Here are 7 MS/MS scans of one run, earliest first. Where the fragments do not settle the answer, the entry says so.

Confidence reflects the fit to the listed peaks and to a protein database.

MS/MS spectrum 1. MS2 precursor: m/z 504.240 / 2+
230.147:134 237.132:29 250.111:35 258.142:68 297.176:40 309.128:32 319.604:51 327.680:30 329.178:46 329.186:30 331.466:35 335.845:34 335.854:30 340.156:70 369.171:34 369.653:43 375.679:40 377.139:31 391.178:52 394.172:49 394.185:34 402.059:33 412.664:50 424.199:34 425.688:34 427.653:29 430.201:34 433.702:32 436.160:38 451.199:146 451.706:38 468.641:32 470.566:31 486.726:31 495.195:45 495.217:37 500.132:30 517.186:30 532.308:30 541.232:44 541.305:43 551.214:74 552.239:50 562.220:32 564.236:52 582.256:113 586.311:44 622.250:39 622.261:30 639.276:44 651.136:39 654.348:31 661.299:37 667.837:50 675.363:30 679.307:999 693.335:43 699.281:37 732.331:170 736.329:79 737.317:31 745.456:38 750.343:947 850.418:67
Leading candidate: unidentified

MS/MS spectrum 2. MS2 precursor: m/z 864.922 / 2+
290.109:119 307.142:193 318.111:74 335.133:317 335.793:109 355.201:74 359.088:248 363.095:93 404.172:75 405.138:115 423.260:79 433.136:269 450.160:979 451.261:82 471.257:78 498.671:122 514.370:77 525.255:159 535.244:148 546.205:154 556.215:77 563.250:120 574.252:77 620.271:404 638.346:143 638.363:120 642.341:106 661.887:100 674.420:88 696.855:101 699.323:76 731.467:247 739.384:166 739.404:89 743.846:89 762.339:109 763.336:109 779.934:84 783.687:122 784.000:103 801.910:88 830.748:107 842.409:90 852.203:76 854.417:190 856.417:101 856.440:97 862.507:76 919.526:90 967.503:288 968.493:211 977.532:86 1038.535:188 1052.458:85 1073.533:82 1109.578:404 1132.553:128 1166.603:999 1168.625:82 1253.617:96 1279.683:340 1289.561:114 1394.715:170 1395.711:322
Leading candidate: [+57.0215]-NYDIGAALDTIQYSK, 70%
Fragment matches: 638.346 (y5) | 739.404 (y6 +T) | 854.417 (y7 +D) | 967.503 (y8 +L) | 1038.535 (y9 +A) | 1109.578 (y10 +A) | 1166.603 (y11 +G) | 1279.683 (y12 +I) | 1394.715 (y13 +D) | 335.133 (b2 +[+57.0215]-NY) | 450.160 (b3 +D) | 563.250 (b4 +I) | 620.271 (b5 +G) | 762.339 (b7 +AA) | 318.111 (b2-NH3) | 433.136 (b3-NH3) | 307.142 (a2) | 856.417 (prec-NH3++)

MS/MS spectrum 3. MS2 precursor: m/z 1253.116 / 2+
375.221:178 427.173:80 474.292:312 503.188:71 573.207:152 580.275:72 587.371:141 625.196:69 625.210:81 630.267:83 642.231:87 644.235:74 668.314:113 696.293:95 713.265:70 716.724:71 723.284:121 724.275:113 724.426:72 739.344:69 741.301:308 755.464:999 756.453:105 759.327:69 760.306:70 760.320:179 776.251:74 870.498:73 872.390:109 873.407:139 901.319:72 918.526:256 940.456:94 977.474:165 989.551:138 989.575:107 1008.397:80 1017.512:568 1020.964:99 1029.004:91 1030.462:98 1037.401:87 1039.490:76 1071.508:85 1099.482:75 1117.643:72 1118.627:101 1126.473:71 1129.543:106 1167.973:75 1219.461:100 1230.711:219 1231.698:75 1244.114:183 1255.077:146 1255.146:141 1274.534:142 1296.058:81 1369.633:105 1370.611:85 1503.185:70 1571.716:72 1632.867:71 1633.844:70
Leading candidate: EEENASVIDSAELQAYPALVVEK selected as M+1, 85%
PTMs: none; Matched intensity: 43%; Bond coverage: 11 of 22
Fragment matches: 375.221 (y3 +VEK) | 474.292 (y4 +V) | 587.371 (y5 +L) | 755.464 (y7 +PA) | 918.526 (y8 +Y) | 989.575 (y9 +A) | 1117.643 (y10 +Q) | 1230.711 (y11 +L) | 1632.867 (y15) | 573.207 (b5) | 759.327 (b7 +SV) | 872.390 (b8 +I) | 1274.534 (b12) | 642.231 (b6-H2O) | 741.301 (b7-H2O) | 1369.633 (b13-H2O) | 1370.611 (b13-NH3) | 1244.114 (prec-NH3++)

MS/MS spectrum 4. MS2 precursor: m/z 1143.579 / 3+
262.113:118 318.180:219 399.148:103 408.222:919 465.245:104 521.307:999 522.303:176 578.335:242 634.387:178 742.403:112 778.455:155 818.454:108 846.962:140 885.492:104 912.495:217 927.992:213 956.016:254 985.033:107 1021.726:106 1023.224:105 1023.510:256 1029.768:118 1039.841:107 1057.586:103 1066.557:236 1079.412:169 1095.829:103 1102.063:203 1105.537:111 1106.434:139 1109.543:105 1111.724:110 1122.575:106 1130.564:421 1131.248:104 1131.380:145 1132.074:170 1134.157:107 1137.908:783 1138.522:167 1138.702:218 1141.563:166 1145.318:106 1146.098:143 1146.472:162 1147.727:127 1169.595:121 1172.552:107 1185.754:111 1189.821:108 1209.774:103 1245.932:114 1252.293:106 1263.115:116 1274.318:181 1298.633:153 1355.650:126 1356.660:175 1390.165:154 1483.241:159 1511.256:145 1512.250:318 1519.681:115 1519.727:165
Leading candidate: unidentified

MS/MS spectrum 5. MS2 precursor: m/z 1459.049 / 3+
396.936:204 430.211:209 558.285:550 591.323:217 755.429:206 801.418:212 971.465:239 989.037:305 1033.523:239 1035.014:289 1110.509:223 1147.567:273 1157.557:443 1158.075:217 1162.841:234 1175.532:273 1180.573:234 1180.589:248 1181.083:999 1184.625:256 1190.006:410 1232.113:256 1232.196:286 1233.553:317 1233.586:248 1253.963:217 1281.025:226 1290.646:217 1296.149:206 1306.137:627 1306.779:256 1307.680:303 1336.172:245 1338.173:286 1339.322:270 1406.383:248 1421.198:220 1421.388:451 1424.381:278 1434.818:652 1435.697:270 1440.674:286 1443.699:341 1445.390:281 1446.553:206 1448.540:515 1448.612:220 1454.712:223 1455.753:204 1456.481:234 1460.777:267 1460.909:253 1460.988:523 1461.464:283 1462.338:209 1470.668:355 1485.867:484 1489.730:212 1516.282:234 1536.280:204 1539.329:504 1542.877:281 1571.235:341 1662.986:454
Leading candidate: unknown

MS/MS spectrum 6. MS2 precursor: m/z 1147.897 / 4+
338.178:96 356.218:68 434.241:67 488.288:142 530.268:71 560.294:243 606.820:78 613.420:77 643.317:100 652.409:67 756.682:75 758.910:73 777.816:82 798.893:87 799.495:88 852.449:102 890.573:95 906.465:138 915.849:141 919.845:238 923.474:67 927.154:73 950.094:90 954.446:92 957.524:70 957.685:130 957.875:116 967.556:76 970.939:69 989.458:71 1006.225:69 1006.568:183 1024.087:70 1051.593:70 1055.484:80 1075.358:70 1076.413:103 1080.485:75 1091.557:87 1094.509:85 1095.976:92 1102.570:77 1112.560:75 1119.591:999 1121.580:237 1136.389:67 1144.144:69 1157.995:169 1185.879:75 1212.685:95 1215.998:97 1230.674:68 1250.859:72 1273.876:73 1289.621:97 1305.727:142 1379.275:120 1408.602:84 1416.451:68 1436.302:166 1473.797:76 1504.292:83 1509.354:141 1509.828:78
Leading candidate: [+57.0215]-WVIPELIGHTIVTVLLLMSLHWFIFLLNLPVATWNIYR, 35%
Fragment matches: 338.178 (y2 +YR) | 852.449 (y6) | 923.474 (y7 +A) | 1119.591 (y9 +PV) | 560.294 (y9++) | 758.910 (b13++) | 1006.225 (b25+++) | 434.241 (y3-NH3) | 906.465 (y7-NH3) | 1102.570 (y9-NH3) | 356.218 (int. ELI) | 1006.568 (b25+++ isotope)

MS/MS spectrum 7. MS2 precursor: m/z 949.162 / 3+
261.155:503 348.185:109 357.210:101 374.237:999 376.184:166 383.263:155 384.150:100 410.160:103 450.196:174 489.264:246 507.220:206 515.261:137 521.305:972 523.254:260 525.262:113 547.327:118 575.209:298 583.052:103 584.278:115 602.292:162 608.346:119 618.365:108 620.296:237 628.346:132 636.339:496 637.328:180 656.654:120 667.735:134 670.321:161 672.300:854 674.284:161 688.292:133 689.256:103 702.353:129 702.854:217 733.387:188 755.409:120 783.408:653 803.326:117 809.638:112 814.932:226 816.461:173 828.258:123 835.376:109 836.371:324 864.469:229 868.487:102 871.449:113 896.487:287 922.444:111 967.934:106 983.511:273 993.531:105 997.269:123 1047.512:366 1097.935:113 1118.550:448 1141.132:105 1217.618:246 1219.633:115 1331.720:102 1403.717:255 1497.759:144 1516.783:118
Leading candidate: LFFDLFLSSFQGLLVAVLYC[+47.9847]FLNK, 90%
PTMs: trioxidation on C20; Matched intensity: 57%; Bond coverage: 13 of 23
Fragment matches: 374.237 (y3 +LNK) | 521.305 (y4 +F) | 672.300 (y5 +C[+47.9847]) | 1047.512 (y8 +VLY) | 1118.550 (y9 +A) | 814.932 (y14++) | 1219.633 (y21++) | 261.155 (b2 +LF) | 523.254 (b4 +FD) | 636.339 (b5 +L) | 783.408 (b6 +F) | 896.487 (b7 +L) | 983.511 (b8 +S) | 1217.618 (b10 +SF) | 357.210 (y3-NH3) | 1497.759 (b13-H2O) | 608.346 (a5) | 755.409 (a6) | 868.487 (a7) | 376.184 (int. FDL) | 383.263 (int. GLLV) | 450.196 (int. SSFQ) | 489.264 (int. DLFL)

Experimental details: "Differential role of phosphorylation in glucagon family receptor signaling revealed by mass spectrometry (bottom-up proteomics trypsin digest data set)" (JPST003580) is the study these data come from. organism=Homo sapiens. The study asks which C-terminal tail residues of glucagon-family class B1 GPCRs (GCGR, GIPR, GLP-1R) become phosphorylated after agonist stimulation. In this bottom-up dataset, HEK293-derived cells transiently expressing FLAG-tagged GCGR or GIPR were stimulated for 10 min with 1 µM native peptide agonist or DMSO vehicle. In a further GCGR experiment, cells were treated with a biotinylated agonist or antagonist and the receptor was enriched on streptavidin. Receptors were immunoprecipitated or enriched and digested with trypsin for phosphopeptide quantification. Sample conditions: strain: FreeStyle 293-F; material: cells; treatment: glucagon (1-29); dose: 1 µM; time: 10 min. Peptides were produced with trypsin as the protease.